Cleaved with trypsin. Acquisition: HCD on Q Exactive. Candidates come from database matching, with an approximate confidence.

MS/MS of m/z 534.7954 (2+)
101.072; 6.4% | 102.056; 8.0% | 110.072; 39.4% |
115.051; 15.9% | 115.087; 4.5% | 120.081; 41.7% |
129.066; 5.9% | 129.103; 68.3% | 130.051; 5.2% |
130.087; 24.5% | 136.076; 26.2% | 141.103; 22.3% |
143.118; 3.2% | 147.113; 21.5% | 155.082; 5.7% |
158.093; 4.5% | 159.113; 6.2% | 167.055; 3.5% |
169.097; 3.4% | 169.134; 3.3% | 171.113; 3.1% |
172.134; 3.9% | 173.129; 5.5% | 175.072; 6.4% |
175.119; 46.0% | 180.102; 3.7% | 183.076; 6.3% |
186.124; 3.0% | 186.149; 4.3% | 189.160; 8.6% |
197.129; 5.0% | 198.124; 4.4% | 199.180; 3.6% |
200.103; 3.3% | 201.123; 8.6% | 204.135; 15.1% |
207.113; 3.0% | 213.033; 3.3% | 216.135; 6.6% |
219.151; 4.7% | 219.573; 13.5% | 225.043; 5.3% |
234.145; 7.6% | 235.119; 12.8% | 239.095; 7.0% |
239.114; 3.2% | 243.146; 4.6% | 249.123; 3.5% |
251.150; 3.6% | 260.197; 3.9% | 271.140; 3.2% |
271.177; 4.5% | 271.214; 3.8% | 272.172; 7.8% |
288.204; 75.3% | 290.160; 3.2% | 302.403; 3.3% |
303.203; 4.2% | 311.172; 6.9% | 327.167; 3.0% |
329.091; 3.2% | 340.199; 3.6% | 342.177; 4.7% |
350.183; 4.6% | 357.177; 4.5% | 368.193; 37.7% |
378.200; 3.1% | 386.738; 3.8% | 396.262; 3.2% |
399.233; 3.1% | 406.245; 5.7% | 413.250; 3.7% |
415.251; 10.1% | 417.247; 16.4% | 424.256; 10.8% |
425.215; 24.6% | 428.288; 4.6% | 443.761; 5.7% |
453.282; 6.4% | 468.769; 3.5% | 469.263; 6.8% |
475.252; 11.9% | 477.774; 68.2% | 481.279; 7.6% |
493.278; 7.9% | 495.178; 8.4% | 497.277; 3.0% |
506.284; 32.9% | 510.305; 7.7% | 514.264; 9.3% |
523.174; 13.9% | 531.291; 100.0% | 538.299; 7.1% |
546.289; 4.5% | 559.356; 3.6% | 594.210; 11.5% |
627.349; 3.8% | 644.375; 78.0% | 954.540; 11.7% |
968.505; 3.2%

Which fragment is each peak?
175.12 y1+ +R, 288.20 y2+ +I, 417.25 y3+ +E, 531.29 y4+ +N, 644.38 y5+ +I, 443.76 y6++ +K(gg), 183.08 b2+ +(pyro)-QA, 425.22 b3+ +K(gg), 538.30 b4+ +I, 158.09 y1-NH3+, 271.18 y2-NH3+, 399.23 y3-H2O+, 514.26 y4-NH3+, 627.35 y5-NH3+, 155.08 a2+, 510.31 a4+, 357.18 internal-INE, 101.07 Imm-Q, 102.06 Imm-E

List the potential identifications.
(pyro)-QAK(gg)INEIR, 99%

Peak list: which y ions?
y1, y2, y3, y4, y5 and y6.

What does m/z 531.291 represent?
The peak at m/z 531.291 is assigned to y4+, which represents the last 4 residues (NEIR), charge 1+.

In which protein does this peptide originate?
Helicase-like transcription factor (HLTF, Q14527), residues 997 to 1004.